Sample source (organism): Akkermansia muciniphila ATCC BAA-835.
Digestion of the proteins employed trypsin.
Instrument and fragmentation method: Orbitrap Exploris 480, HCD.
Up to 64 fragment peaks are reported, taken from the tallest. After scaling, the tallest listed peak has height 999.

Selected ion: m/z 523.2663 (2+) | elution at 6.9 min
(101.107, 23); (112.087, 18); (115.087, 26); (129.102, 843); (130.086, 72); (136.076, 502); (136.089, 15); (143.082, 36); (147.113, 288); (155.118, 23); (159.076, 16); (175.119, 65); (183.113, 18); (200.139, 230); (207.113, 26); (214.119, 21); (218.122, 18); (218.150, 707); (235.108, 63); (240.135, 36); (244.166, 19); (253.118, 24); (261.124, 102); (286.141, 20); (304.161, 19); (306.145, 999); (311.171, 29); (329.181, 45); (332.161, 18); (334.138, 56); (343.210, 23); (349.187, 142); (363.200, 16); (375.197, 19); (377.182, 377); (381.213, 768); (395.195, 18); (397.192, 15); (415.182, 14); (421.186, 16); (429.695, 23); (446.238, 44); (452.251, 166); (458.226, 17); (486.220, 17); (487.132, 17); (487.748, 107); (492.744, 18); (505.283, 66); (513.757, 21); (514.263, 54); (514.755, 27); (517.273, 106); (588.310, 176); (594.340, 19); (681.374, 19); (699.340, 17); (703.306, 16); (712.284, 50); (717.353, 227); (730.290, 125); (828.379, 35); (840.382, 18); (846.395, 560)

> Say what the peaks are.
{"y1": 175.119, "y2": 304.161, "y3": 375.197, "y4": 446.238, "y5": 517.273, "y6": 588.310, "y7": 717.353, "y8": 846.395, "y9^2": 487.748, "b2": 200.139, "b3": 329.181, "b4": 458.226, "y7-18": 699.340, "y8-18": 828.379, "b2-17": 183.113, "b3-18": 311.171, "parent-18^2": 514.263, "parent-17^2": 514.755, "int. AAA": 214.119, "imm(K)": 101.107, "imm(R-17)": 112.087}

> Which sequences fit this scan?
AKEEAAAAER - 99%

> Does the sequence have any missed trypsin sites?
1, located after K2.

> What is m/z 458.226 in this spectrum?
You are looking at b4 at m/z 458.226, which corresponds to the first 4 residues (AKEE), charge 1+.

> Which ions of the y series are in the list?
y1, y2, y3, y4, y5, y6, y7, y8 and y9.